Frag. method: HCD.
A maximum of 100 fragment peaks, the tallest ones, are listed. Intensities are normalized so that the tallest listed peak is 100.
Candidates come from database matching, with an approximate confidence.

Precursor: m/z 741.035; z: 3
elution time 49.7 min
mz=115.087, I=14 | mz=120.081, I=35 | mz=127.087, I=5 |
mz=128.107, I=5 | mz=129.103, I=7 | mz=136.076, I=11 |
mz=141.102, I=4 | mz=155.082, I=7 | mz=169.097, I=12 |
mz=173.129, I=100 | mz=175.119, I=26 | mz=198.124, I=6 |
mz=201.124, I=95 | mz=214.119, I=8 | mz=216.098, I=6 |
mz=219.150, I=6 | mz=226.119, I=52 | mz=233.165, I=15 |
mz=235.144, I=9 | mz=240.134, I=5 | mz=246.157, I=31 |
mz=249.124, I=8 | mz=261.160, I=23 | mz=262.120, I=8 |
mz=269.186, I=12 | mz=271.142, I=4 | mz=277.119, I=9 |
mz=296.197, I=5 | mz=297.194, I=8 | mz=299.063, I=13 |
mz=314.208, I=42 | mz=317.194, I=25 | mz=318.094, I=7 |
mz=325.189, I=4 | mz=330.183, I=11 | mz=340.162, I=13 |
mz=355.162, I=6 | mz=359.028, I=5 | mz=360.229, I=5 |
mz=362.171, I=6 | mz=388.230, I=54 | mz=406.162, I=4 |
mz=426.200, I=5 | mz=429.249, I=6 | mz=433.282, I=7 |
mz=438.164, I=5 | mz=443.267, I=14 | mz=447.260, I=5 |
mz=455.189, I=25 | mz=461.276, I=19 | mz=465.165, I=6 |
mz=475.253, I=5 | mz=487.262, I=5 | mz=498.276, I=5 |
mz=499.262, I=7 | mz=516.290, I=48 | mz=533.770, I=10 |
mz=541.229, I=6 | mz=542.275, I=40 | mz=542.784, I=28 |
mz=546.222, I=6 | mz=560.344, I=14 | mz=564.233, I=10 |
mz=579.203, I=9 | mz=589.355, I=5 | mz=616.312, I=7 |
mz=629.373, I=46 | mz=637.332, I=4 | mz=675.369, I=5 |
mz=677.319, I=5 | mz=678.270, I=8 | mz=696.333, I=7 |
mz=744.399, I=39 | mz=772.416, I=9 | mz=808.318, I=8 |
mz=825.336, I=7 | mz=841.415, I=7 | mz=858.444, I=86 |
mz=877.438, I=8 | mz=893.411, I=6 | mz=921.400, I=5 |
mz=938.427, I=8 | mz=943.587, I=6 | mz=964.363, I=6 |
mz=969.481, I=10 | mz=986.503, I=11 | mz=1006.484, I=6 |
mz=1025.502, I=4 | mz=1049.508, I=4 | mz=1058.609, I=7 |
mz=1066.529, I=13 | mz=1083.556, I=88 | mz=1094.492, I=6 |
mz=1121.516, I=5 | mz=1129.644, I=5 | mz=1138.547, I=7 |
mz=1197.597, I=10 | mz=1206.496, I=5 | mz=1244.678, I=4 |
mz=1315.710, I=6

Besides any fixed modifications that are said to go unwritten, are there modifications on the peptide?
Nope.

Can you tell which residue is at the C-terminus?
R, that is, arginine.

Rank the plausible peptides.
1. TVIFVDSDFNPQNDLQAAAR	0.99

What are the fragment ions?
a2 173.129
b2 201.124
y10 1083.556
y8 858.444
y4 388.230
internal PQ 226.119
y5 516.290
y6 629.373
b3 314.208
y7 744.399
immonium F 120.081
y2 246.157
y1 175.119
y3 317.194
internal PQND 455.189
internal IF 261.160
b4 461.276
internal IF-CO 233.165
b4-H2O 443.267
b5 560.344
y10-NH3 1066.529
internal NPQ 340.162
y9 986.503
y9-NH3 969.481
y11 1197.597
y10-NH3²⁺ 533.770
internal FN 262.120
b8 877.438
internal AAA 214.119
b10 1138.547
internal DSD 318.094
internal PQNDLQ 696.333
a4 433.282
y8-NH3 841.415
y5-NH3 499.262
internal PQ-CO 198.124
internal DSDF 465.165
internal FVD 362.171
b9-H2O 1006.484
internal VIF 360.229
b3-H2O 296.197
b6 675.369
b10-NH3 1121.516
internal IFVD 475.253
internal QAA 271.142

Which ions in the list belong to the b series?
b2, b3, b4, b5, b6, b8 and b10.

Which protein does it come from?
Chromodomain-helicase-DNA-binding protein 1-like (CHD1L, Q86WJ1), residues 435 to 454.